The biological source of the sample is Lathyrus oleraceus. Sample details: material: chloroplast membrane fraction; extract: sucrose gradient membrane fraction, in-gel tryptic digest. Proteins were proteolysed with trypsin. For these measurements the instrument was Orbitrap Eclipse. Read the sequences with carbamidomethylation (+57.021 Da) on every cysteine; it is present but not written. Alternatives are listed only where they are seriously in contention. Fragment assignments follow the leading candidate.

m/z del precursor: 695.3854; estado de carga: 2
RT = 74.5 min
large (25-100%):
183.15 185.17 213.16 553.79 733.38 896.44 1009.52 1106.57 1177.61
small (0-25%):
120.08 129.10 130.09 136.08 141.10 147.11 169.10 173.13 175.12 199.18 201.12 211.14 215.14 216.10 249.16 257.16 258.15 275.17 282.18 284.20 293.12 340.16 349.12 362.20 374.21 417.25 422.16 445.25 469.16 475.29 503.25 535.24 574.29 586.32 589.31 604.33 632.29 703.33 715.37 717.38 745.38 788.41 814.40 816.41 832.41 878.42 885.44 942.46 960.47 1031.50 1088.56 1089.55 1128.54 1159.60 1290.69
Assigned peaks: 147.11: y1+ +K, 275.17: y2+ +Q, 362.20: y3+ +S, 475.29: y4+ +L, 604.33: y5+ +E, 733.38: y6+ +E, 896.44: y7+ +Y, 1009.52: y8+ +L, 1106.57: y9+ +P, 553.79: y9++, 1177.61: y10+ +A, 589.31: y10++, 1290.69: y11+ +I, 213.16: b2+ +VI, 284.20: b3+ +A, 129.10: y1-H2O+, 130.09: y1-NH3+, 257.16: y2-H2O+, 258.15: y2-NH3+, 586.32: y5-H2O+, 715.37: y6-H2O+, 878.42: y7-H2O+, 1088.56: y9-H2O+, 1089.55: y9-NH3+, 1159.60: y10-H2O+, 185.17: a2+, 141.10: int AP-CO, 169.10: int AP, 173.13: int LS-CO, 183.15: int PL-CO, 201.12: int LS, 211.14: int PL, 216.10: int SQ, 282.18: int IAP, 293.12: int YE, 374.21: int PLY, 422.16: int YEE, 445.25: int APLY, 503.25: int PLYE, 535.24: int LYEE, 632.29: int PLYEE, 745.38: int PLYEEL, 136.08: imm. Y
First choice: VIAPLYEELSQK (99%)
Modifications: none | Molecular formula: C64H104N14O20 | Explained intensity: 92% | Cleavages seen: 11 of 11 | Measured neutral mass: 1388.756 Da | Order not shown by the fragments: none